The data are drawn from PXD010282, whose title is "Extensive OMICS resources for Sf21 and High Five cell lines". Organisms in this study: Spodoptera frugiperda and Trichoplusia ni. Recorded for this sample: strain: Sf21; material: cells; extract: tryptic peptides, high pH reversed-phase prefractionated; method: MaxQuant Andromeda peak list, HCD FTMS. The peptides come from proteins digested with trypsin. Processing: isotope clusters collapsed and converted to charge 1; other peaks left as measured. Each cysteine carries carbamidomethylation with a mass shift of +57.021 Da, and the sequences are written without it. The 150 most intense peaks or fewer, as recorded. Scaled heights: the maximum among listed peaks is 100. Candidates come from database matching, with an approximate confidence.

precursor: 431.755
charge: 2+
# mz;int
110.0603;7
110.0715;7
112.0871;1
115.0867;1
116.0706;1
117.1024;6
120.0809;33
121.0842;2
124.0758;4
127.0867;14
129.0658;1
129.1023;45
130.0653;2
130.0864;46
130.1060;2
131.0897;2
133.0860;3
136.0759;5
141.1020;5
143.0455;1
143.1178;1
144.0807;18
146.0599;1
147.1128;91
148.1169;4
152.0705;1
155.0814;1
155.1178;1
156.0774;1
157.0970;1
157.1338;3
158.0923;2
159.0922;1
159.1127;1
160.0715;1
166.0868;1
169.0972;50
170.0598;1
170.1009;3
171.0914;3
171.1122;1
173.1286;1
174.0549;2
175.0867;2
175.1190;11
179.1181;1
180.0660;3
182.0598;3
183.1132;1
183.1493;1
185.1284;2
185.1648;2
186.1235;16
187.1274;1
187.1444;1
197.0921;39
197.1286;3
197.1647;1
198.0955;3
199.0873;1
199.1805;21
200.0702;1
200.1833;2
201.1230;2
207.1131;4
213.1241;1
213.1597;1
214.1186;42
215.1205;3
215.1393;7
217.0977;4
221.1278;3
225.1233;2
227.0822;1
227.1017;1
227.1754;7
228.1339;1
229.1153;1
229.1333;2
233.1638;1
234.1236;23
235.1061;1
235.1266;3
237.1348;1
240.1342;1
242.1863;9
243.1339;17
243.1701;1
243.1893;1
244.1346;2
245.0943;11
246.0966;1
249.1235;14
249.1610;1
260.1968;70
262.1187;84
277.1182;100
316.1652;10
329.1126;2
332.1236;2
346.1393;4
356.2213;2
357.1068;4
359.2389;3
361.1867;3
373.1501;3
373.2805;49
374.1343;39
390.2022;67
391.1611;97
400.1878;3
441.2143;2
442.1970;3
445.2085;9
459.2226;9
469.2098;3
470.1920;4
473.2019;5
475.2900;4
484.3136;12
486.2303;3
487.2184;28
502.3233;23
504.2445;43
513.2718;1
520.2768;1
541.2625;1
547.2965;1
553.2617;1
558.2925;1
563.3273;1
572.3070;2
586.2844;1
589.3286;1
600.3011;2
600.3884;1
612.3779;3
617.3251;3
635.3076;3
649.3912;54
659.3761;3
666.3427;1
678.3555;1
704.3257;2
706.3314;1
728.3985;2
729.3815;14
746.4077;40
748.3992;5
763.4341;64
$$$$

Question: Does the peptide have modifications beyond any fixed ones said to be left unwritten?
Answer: No modifications to list.

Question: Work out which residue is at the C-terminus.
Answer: Lysine, i.e. K.

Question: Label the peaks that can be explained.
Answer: 147.1128: y1 +K; 260.1968: y2 +I; 373.2805: y3 +L; 502.3233: y4 +E; 649.3912: y5 +F; 763.4341: y6 +N; 214.1186: b2 +VN; 361.1867: b3 +F; 129.1023: y1-H2O; 130.0864: y1-NH3; 242.1863: y2-H2O; 243.1701: y2-NH3; 484.3136: y4-H2O; 746.4077: y6-NH3; 197.0921: b2-NH3; 473.2019: b4-NH3; 586.2844: b5-NH3; 186.1235: a2; 373.1501: int(NFE-H2O); 390.2022: int(FEL); 391.1611: int(NFE); 504.2445: int(NFEL); 120.0809: F immonium; 121.0842: F immonium M+1; 130.1060: y1-H2O M+1; 131.0897: y1-NH3 M+1; 148.1169: y1 M+1; 187.1274: a2 M+1; 198.0955: b2-NH3 M+1; 215.1205: b2 M+1; 243.1893: y2-H2O M+1

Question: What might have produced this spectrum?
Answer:
- VNFELIK | 99%

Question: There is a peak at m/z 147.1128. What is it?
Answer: The peak at m/z 147.1128 is assigned to y1, which represents the last residue (K), charge 1+.

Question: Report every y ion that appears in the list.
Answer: y1, y2, y3, y4, y5 and y6.